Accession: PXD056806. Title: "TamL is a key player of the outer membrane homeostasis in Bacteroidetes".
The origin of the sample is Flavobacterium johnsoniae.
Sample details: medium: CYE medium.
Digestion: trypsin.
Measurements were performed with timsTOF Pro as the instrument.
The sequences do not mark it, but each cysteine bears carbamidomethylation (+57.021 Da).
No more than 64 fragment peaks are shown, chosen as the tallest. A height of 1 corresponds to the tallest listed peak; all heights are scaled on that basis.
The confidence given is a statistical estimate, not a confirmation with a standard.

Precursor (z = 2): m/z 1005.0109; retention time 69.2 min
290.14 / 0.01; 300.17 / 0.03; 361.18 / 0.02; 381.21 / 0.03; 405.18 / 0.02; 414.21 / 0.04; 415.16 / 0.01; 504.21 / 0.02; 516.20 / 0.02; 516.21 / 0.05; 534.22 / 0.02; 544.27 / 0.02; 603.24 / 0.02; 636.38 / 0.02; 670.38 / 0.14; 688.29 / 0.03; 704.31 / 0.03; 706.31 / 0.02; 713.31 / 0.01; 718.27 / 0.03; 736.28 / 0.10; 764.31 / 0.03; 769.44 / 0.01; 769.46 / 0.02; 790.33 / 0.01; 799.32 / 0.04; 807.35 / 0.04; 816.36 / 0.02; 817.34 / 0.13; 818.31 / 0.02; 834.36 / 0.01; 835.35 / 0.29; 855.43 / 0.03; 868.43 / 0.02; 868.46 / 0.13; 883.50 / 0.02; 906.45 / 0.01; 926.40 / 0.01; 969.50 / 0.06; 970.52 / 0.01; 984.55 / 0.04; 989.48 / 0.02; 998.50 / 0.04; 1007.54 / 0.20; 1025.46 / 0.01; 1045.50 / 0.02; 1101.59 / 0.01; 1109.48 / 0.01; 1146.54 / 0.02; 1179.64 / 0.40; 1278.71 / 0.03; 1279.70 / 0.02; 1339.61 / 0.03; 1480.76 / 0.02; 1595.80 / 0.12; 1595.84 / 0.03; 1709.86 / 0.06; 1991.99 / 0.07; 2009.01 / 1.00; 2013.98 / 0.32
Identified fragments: 290.14 y2 +DR, 361.18 y3 +A, 670.38 y6 +PVI, 769.46 y7 +V, 883.50 y8 +N, 984.55 y9 +T, 1595.80 y15, 1709.86 y16 +N, 855.43 y16++, 300.17 b2 +WI, 414.21 b3 +N, 926.40 b8, 1025.46 b9 +V, 1339.61 b12 +TNV, 1179.64 y11-H2O, 1480.76 y14-H2O, 1109.48 b10-NH3, 2009.01 precursor
Rank 1: WINPGDENVTNVPVIADR
Assignment confidence: 0.99
Modifications: none | Chemical formula: C88H137N25O29 | Precursor error: +2.9 ppm | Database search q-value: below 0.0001 | Measured neutral mass: 2008.007 Da